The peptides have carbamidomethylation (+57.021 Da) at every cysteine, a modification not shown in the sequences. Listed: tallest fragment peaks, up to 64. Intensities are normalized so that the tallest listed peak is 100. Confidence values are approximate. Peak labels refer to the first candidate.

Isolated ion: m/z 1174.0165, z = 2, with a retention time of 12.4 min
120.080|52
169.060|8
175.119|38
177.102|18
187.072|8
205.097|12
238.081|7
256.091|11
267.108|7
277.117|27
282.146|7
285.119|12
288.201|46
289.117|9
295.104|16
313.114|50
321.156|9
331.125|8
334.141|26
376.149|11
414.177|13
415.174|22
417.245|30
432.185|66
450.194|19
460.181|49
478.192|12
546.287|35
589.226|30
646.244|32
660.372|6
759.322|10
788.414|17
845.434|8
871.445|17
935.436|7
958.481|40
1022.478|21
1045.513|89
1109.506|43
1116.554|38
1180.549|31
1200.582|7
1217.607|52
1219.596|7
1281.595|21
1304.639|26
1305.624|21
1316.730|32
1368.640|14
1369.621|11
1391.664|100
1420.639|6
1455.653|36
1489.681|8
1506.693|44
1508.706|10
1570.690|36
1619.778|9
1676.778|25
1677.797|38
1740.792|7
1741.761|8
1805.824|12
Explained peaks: 120.080 imm(F); 169.060 b(2)-H2O; 175.119 y(1); 177.102 internal GF-CO; 187.072 b(2); 205.097 internal GF; 256.091 b(3)-H2O; 277.117 internal FE; 288.201 y(2); 313.114 b(4)-H2O; 331.125 b(4); 334.141 internal GFE; 417.245 y(3); 450.194 a(5); 460.181 b(5)-H2O; 478.192 b(5); 546.287 y(4); 589.226 b(6)-H2O; 646.244 b(7)-H2O; 759.322 b(8)-H2O; 788.414 y(6); 871.445 y(7)-CH4SO; 935.436 y(7); 958.481 y(8)-CH4SO; 1022.478 y(8); 1045.513 y(9)-CH4SO; 1109.506 y(9); 1116.554 y(10)-CH4SO; 1180.549 y(10); 1281.595 y(11); 1368.640 y(12); 1391.664 y(13)-CH4SO; 1455.653 y(13); 1506.693 y(14)-CH4SO; 1570.690 y(14); 1619.778 y(15)-CH4SO; 1740.792 y(16)
Plausible peptides: {"EGSGFEGLDSSTASSM[+15.9949]ELEELR": "99%"}
Formula: C95H151N25O42S | Error: +0.7 ppm | Bond coverage: 17 of 21 | Order taken from the database: E1-G2, S3-G4, G7-L8, E17-L18

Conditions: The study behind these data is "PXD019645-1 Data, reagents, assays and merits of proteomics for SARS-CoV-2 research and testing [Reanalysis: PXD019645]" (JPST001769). Peptides were produced with trypsin as the protease. The mass spectrometer was Orbitrap Fusion Lumos.